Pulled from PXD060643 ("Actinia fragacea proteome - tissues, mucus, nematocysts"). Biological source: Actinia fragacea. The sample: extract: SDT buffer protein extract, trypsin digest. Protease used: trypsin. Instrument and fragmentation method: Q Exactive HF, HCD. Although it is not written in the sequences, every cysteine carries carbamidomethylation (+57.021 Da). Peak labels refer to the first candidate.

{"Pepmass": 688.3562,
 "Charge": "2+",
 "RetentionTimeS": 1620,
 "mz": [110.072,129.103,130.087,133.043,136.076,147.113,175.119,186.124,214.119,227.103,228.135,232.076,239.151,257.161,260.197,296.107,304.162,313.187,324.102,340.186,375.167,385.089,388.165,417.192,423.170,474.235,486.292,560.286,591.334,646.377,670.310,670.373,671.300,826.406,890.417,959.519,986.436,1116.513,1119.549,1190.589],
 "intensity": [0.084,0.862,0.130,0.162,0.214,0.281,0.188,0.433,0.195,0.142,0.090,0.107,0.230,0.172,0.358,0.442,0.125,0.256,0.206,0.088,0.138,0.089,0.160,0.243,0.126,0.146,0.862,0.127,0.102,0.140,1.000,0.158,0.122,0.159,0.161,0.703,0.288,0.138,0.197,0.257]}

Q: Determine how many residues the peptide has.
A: It contains 12 residues.

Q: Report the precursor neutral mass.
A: 1374.698 Da, obtained as 2 × (m/z − 1.00728).

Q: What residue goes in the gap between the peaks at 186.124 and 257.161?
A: The step is 71.037; alanine (A) has residue mass 71.037 and matches it.

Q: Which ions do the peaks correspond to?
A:
y1-H2O 129.10
y4 486.29
y8 959.52
b2 186.12
y2 260.20
y1 147.11
y10 1190.59
b4 417.19
b3-H2O 239.15
imm Y 136.08
y9 1119.55
NV internal 214.12
b3 257.16
imm C(cam) 133.04
b8 890.42
PYNV internal 474.24
PE internal 227.10
PYN internal 375.17
b10 1116.51
y1-NH3 130.09
AC internal 232.08
PEL internal 340.19

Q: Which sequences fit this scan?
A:
- GKACPYNVPELK (prob. 0.99)

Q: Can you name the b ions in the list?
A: b2, b3, b4, b8 and b10.

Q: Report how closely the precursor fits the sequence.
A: The calculated m/z equals 688.3556; accordingly, the error equals +0.9 ppm.

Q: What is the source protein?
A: Uncharacterized protein LOC116290938 (LOC116290938, A0A6P8HMQ5, Actinia tenebrosa), residues 138 to 149 (not unique: other genes encoding it, 3).